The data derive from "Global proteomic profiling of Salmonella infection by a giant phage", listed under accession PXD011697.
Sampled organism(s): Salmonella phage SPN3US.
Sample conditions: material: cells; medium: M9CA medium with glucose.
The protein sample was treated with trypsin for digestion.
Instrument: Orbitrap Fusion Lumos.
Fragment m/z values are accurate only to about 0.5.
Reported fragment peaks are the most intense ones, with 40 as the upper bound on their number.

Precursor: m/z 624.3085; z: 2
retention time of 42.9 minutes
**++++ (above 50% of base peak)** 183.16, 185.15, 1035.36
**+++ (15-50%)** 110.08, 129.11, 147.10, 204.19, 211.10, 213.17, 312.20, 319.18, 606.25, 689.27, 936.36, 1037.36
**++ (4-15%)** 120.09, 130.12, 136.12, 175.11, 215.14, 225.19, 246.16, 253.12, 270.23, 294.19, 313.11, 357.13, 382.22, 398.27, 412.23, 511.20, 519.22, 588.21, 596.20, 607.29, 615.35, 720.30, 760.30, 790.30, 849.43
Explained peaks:
| m/z | ion |
|---|---|
| 129.11 | y1-18 |
| 147.10 | y1 |
| 183.16 | a2 |
| 204.19 | y2 |
| 211.10 | b2 |
| 294.19 | b3-18 |
| 312.20 | b3 |
| 319.18 | y3 |
| 519.22 | y5 |
| 720.30 | y7 |
| 849.43 | y8 |
| 936.36 | y9 |
| 1037.36 | y10 |
Likeliest peptide: PITSESNSIDGK (confidence 0.99)
Modified residues: none | Molecular formula: C51H86N14O22 | Calculated monoisotopic mass: 1246.6041 Da | Residues the ladder does not order: P1-I2, S6-N7, S8-I9